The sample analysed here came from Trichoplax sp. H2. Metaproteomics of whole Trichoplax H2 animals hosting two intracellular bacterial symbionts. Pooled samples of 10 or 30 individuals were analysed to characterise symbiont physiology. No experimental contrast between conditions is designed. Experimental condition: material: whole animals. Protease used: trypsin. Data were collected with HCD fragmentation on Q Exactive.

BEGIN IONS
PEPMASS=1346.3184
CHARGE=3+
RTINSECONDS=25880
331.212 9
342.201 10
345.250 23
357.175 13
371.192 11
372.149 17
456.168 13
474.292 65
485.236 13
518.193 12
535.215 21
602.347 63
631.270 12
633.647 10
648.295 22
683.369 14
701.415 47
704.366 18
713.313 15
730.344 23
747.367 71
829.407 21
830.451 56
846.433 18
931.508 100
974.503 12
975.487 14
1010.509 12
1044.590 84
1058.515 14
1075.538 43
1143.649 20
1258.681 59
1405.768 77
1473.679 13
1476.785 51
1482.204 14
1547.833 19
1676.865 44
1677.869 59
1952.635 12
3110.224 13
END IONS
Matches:
  YNQEIVVQTPENDESVTEDGIEAAFDVLTEVQEVVK - almost certain, 99%
Backbone bonds with an ion: 19 of 35 | Precursor neutral mass: 4035.933 Da | Stretches of unproven order: Y1-E4, P10-I21, V34-K36
Fragment assignments: 342.20 -> y6-H2O 2+, 345.25 -> y3, 357.18 -> int EVQ, 371.19 -> int QEI, 372.15 -> int NQE, 456.17 -> int PEND, 474.29 -> y4, 485.24 -> int NQEI, 518.19 -> b4-NH3, 535.22 -> b4, 602.35 -> y5, 631.27 -> b5-NH3, 648.30 -> b5, 701.42 -> y6, 730.34 -> b6-NH3, 747.37 -> b6, 829.41 -> b7-NH3, 830.45 -> y7, 846.43 -> b7, 931.51 -> y8, 974.50 -> b8, 1044.59 -> y9, 1058.52 -> b9-NH3, 1075.54 -> b9, 1143.65 -> y10, 1258.68 -> y11, 1405.77 -> y12, 1476.79 -> y13, 1547.83 -> y14, 1676.87 -> y15, 1677.87 -> y15 isotope